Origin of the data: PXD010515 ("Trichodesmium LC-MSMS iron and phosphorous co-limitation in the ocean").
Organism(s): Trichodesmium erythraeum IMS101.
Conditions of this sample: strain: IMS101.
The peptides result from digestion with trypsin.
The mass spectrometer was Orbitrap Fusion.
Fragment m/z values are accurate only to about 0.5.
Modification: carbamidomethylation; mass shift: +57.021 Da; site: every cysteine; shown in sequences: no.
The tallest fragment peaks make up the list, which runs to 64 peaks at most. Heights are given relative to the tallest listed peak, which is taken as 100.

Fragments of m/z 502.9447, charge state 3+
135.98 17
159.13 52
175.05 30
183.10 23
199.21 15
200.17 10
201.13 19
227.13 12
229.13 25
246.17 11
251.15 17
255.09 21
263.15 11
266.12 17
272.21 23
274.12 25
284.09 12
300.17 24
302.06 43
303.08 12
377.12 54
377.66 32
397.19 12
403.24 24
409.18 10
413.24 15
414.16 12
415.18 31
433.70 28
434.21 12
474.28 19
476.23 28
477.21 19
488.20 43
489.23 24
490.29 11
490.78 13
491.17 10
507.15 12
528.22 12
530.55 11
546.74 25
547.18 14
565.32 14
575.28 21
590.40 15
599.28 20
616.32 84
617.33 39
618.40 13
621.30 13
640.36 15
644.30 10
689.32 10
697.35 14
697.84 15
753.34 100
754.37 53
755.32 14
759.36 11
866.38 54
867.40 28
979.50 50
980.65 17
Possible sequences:
1. LDWLLLHQANQR [0.99]
Calculated monoisotopic mass: 1505.8103 Da
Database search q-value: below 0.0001
From protein: Beta-ketoacyl-[acyl-carrier-protein] synthase III (fabH, Q114K0)
Protein positions: 249-260
Protein's organism: Trichodesmium erythraeum
Observed mass: 1505.812 Da
Residues the ladder does not order: A9-Q11
Marked peaks:
753.34 y6
616.32 y5
377.12 y6 2+
866.38 y7
159.13 immonium W
979.50 y8
488.20 y4
617.33 y5 isotope
415.18 b3
175.05 y1
433.70 y7 2+
867.40 y7 isotope
229.13 b2
546.74 y9 2+
599.28 y5-NH3
201.13 a2
980.65 y8 isotope
697.84 y11 2+
397.19 b3-H2O
528.22 b4